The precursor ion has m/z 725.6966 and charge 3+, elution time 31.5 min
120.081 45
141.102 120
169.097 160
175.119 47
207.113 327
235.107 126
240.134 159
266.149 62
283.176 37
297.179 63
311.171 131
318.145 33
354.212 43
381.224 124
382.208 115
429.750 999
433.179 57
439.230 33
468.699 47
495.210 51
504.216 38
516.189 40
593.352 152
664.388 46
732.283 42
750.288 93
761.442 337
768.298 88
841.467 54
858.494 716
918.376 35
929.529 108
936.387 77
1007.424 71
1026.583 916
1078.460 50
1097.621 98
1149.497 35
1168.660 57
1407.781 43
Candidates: {"SFTSGC(cam)GAPAAAAPAPAPPHLAR": "65%", "SFTSGC(cam)GAPAAAAPAAPPPHLAR": "10%"}
These differ by one swap of neighbours.
Labelled peaks for the first candidate:
m/z 120.08: immonium F
m/z 141.10: internal AP-CO
m/z 169.10: internal AP
m/z 175.12: y_1+
m/z 207.11: a_2+
m/z 235.11: b_2+
m/z 240.13: internal APA
m/z 266.15: internal PAP
m/z 297.18: y_5++
m/z 311.17: internal APAA
m/z 318.15: b_3-H2O+
m/z 381.22: y_7++
m/z 382.21: internal PAAAA
m/z 429.75: y_8++
m/z 593.35: y_5+
m/z 750.29: b_8-H2O+
m/z 761.44: y_7+
m/z 768.30: b_8+
m/z 841.47: y_8-NH3+
m/z 858.49: y_8+
m/z 918.38: b_10-H2O+
m/z 929.53: y_9+
m/z 936.39: b_10+
m/z 1007.42: b_11+
m/z 1026.58: y_10+
m/z 1078.46: b_12+
m/z 1097.62: y_11+
m/z 1149.50: b_13+
m/z 1168.66: y_12+
m/z 1407.78: y_15+

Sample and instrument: The digestion used trypsin. Instrument used: Orbitrap Fusion.